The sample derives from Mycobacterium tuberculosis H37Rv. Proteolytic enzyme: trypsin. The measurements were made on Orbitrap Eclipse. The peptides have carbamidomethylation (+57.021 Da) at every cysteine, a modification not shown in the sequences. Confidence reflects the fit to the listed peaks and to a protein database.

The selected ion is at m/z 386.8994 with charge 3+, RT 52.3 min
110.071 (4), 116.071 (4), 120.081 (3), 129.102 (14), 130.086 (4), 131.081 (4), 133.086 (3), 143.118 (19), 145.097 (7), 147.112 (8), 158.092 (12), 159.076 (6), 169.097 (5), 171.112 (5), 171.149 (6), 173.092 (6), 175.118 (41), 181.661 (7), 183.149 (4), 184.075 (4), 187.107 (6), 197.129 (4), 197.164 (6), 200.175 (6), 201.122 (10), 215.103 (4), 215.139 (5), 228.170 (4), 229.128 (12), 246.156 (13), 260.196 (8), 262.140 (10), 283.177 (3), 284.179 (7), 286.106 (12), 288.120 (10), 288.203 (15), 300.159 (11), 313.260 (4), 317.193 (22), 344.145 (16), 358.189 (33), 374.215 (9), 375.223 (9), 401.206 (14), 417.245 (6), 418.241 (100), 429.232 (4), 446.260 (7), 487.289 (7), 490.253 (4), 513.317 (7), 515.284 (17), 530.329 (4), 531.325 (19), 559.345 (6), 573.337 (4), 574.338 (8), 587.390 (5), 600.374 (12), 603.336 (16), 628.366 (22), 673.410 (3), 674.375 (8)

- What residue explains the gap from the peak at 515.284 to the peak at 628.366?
  They sit 113.082 apart, and that matches leucine or isoleucine (L/I) (residue mass 113.084).

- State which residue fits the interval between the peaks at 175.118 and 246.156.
  Taking the difference yields 71.038, in agreement with alanine (A), residue mass 71.037.

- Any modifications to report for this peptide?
  No modifications to list.

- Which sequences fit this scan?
  KVSAELITAAR
Confidence: 99%
Competing matches: none close

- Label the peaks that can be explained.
  131.081 (internal SA-CO), 145.097 (internal TA-CO), 158.092 (y1-NH3), 159.076 (internal SA), 169.097 (internal VS-H2O), 173.092 (internal TA), 175.118 (y1), 187.107 (internal VS), 197.129 (internal IT-H2O), 200.175 (a2), 215.139 (internal IT), 228.170 (b2), 229.128 (y2-NH3), 246.156 (y2), 288.120 (internal SAE), 317.193 (y3), 418.241 (y4), 487.289 (a5), 513.317 (y5-H2O), 515.284 (b5), 531.325 (y5), 600.374 (a6), 628.366 (b6)

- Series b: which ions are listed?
  b2, b5 and b6.

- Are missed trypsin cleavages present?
  1, after K1.

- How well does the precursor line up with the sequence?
  Theoretical m/z 386.8996; mass error -0.4 ppm.